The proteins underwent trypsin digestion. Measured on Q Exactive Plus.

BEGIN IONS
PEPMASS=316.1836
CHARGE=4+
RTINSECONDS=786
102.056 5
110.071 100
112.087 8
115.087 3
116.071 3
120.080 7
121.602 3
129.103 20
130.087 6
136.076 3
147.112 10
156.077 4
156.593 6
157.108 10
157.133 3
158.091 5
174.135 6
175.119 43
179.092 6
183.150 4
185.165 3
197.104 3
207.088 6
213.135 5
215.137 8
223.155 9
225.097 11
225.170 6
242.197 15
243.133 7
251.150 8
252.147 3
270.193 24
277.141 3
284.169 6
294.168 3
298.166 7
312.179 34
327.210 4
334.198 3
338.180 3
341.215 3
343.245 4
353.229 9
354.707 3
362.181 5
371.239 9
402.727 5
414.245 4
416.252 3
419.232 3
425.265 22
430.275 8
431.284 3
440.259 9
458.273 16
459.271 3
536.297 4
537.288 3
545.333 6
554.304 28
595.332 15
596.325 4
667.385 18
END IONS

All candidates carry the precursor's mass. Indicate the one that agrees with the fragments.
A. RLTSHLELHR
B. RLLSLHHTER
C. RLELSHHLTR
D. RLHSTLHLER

Result: A, RLTSHLELHR. Ion matches (b and y): 16 for A, 2 for B, 2 for C and 8 for D.

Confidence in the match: 0.99
Annotation: 175.119 (y1), 312.179 (y2), 156.593 (y2++), 425.265 (y3), 213.135 (y3++), 554.304 (y4), 667.385 (y5), 334.198 (y5++), 402.727 (y6++), 270.193 (b2), 371.239 (b3), 458.273 (b4), 595.332 (b5), 298.166 (b5++), 354.707 (b6++), 419.232 (b7++), 157.108 (y1-H2O), 158.091 (y1-NH3), 294.168 (y2-H2O), 536.297 (y4-H2O), 353.229 (b3-H2O), 440.259 (b4-H2O), 242.197 (a2), 343.245 (a3), 430.275 (a4), 197.104 (int(SH-CO)), 207.088 (int(SH-H2O)), 215.137 (int(LT)), 223.155 (int(HL-CO)), 225.097 (int(SH)), 243.133 (int(LE)), 251.150 (int(HL)), 338.180 (int(SHL)), 102.056 (Imm-E), 110.071 (Imm-H), 112.087 (Imm-R-NH3)